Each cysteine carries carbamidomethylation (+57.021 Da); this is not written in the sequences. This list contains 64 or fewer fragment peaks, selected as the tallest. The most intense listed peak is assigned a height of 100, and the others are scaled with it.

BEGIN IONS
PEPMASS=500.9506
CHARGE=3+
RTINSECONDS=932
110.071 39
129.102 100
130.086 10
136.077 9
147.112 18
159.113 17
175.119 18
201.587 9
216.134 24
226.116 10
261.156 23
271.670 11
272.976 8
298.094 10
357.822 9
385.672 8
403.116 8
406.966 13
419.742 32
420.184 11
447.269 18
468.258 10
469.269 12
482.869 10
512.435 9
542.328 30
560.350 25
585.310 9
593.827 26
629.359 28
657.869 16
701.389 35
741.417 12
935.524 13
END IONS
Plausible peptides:
1. VSKVENSKSPALNK: confident
Chemical formula: C64H113N19O22
Calculated monoisotopic mass: 1499.8308 Da
Precursor error: -0.5 ppm
Matched intensity: 50%
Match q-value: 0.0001
Protein match: Small ribosomal subunit protein uS12 (rpsL, A0ABM5M3Y7)
Residues: 13-26
Taxon: Bacillus atrophaeus
Neutral mass: 1499.830 Da
Stretches of unproven order: V4-K8, P10-L12
Fragment ions:
129.10,y1-H2O
701.39,y13++
542.33,y5
629.36,y6
593.83,y11++
261.16,y2
147.11,y1
159.11,a2
657.87,y12++
271.67,y5++
130.09,y1-NH3
585.31,y11-NH3++

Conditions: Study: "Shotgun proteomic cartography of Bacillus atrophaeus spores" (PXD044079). Sample source (organism): Bacillus atrophaeus ATCC 9372. Spore proteins briefly migrated on SDS-PAGE, excised as a single band, trypsin digested, and analysed by LC-MS/MS on a Q Exactive HF. The digest was prepared with trypsin. Spectra from Q Exactive HF.